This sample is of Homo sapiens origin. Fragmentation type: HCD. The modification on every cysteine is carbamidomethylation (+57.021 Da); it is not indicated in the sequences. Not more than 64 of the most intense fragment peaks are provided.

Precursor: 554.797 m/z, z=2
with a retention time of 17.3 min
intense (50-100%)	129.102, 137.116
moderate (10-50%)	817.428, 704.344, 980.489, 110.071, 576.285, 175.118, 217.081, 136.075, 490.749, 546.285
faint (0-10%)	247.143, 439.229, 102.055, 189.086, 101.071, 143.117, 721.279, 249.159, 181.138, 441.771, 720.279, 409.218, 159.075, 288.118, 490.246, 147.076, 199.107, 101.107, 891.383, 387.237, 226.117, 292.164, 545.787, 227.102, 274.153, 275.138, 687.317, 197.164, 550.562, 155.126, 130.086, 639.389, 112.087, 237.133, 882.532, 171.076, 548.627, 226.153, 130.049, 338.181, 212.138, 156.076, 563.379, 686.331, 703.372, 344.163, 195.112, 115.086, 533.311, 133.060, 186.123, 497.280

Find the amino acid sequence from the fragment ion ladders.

At charge 2+, a precursor m/z of 554.797 gives a neutral mass of 1107.579 Da.

y series, C-terminal end first, starting from the mass of water plus a proton (19.018):
y1 175.118: +156.100 = R
y2 338.181: +163.063 = Y
y3 439.229: +101.048 = T
y4 576.285: +137.056 = H
y5 704.344: +128.059 = Q
y6 817.428: +113.084 = L/I
y7 980.489: +163.061 = Y
Going from the last y ion to the whole peptide (MH+): 128.10 = K

b ladder, starting at 1.007 for a proton, read from the N-terminus:
b2 292.164: +291.157 = a gap that may be K + Y (this step gives no order)
b4 533.311: +241.147 = a gap that may be L/I + Q (this step gives no order)

matched_peptide = KYIQHTYR; calculated_mass = 1107.583 Da. Telling L from I takes more than these masses.

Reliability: 0.99
Ions assigned:
101.07 imm. Q
101.11 a1
110.07 imm. H
112.09 imm. R-NH3
136.08 imm. Y
175.12 y1
274.15 b2-H2O
275.14 b2-NH3
292.16 b2
338.18 y2
344.16 y5-NH3++
387.24 b3-H2O
409.22 y6++
439.23 y3
490.75 y7++
533.31 b4
545.79 prec-H2O++
546.29 prec-NH3++
576.29 y4
686.33 y5-H2O
687.32 y5-NH3
704.34 y5
817.43 y6
980.49 y7